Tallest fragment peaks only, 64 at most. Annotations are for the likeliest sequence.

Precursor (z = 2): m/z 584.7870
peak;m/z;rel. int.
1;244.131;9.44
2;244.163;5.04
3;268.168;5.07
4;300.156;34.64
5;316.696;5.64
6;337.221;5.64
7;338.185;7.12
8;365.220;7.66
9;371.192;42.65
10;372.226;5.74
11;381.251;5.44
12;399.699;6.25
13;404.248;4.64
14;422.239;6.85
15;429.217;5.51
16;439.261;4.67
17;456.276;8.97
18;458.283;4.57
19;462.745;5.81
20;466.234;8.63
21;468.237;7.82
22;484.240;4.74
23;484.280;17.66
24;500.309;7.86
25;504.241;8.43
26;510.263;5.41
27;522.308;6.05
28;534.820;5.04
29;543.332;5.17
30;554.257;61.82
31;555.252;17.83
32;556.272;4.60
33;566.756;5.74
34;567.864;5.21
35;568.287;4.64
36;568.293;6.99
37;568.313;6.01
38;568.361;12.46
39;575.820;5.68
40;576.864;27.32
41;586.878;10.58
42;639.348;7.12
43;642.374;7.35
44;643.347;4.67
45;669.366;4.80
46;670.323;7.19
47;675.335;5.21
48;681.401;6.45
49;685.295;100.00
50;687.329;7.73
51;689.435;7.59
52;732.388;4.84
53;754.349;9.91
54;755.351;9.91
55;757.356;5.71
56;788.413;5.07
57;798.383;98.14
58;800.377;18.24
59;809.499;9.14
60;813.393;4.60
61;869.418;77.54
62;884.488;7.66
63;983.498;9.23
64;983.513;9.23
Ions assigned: 338.185 [y2]; 554.257 [y4]; 685.295 [y5]; 798.383 [y6]; 399.699 [y6 2+]; 869.418 [y7]; 300.156 [b3]; 371.192 [b4]; 484.280 [b5]
Interpretation: DALALMSEYR
Confidence: confident
Close rivals: none close
Modifications: none; Molecular formula: C50H81N13O17S; Theoretical neutral mass: 1167.5594 Da; Cleavages seen: 5 of 9; Protein match: Inosine-5'-monophosphate dehydrogenase (guaB, A0A5C6KBA1); Protein positions: 112-121; Protein's organism: Phocaeicola dorei; Observed mass: 1167.559 Da; Residues the ladder does not order: D1-L3, S7-E8, Y9-R10

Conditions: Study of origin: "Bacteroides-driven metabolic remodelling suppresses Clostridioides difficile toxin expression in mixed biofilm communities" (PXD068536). The biological material was derived from Phocaeicola dorei CL02T00C15. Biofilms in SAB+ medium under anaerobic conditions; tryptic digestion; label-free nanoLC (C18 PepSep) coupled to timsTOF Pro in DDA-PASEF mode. Sample conditions: strain: CL02T00C15; medium: SAB+ broth. Protein digestion was performed with trypsin. Tandem mass spectra were obtained on timsTOF Pro.